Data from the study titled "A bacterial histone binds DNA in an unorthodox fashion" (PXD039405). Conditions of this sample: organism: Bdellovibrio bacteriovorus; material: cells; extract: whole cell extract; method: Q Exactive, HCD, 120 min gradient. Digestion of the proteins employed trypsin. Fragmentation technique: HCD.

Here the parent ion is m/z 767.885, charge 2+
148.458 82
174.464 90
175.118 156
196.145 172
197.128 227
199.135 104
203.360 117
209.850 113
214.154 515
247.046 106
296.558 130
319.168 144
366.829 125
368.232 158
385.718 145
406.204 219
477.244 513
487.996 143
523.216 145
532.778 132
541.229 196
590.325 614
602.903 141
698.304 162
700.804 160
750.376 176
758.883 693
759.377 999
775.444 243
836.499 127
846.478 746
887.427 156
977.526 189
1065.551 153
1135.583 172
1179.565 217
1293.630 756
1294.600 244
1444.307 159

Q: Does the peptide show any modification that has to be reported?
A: Yes, it bears carbamidomethylation on K8.

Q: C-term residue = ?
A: It is arginine (R).

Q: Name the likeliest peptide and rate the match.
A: QINDSMAK[+57.0215]LASGSR, probability 90%

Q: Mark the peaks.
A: y1 (175.118); a2 (214.154); y3 (319.168); y4 (406.204); y5 (477.244); y10^2 (532.778); b5-17 (541.229); y6 (590.325); prec-18^2 (758.883); prec-17^2 (759.377); y7 (775.444); y8 (846.478); y9 (977.526); y11 (1179.565); y12 (1293.630)

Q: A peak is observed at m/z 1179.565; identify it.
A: mz=1179.565; ion=y11; description=the last 11 residues (DSMAKLASGSR), charge 1+

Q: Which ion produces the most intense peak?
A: Ion prec-17^2 is the peak at m/z 759.377: the whole peptide after loss of ammonia.